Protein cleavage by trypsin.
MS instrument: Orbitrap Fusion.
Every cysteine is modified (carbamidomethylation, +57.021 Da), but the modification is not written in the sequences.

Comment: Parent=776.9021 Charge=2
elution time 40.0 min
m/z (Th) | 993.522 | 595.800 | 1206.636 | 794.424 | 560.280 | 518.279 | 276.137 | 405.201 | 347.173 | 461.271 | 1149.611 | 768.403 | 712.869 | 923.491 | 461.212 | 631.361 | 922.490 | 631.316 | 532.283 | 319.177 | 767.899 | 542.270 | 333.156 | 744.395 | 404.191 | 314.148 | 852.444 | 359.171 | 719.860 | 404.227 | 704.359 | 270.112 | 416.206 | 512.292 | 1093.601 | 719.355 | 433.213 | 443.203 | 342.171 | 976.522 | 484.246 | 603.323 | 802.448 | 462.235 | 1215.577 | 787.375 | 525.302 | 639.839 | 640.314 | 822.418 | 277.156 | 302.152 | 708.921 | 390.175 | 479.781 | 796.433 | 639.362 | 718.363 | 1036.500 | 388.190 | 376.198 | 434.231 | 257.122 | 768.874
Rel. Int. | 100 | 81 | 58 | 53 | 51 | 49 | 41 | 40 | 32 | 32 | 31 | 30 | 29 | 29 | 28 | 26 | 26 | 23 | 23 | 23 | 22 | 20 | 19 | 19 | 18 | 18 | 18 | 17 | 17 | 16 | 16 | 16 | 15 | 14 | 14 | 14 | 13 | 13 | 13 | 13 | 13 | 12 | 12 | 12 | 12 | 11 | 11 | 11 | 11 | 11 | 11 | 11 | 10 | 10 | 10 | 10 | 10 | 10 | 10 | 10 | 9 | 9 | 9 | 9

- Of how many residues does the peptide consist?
  Number of residues: 15.

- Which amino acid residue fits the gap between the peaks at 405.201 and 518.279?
  The peaks are 113.078 apart, matching leucine or isoleucine (L/I) with residue mass 113.084.

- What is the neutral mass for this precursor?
  1551.790 Da. Working: subtract the proton mass 1.00728 from the m/z, then multiply by 2.

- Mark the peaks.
  405.201 is y3, 518.279 is y4, 631.361 is y5, 794.424 is y6, 922.490 is y7, 993.522 is y8, 1149.611 is y10, 1206.636 is y11, 712.869 is y13^2, 276.137 is b3, 347.173 is b4, 404.191 is b5, 461.212 is b6, 560.280 is b7, 631.316 is b8, 704.359 is y13-NH3^2, 443.203 is b6-H2O, 542.270 is b7-H2O, 319.177 is a4, 376.198 is a5, 532.283 is a7, 603.323 is a8, 767.899 is precursor-H2O^2, 277.156 is internal YL, 333.156 is internal FAGG, 462.235 is internal VAQY, 768.403 is precursor-H2O^2 13C, 923.491 is y7 13C

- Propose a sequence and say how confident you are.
    GAFAGGVAQYLIEEK 0.99

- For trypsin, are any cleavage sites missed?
  No missed sites.

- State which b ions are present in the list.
  b3, b4, b5, b6, b7 and b8.

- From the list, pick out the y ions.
  y3, y4, y5, y6, y7, y8, y10, y11 and y13.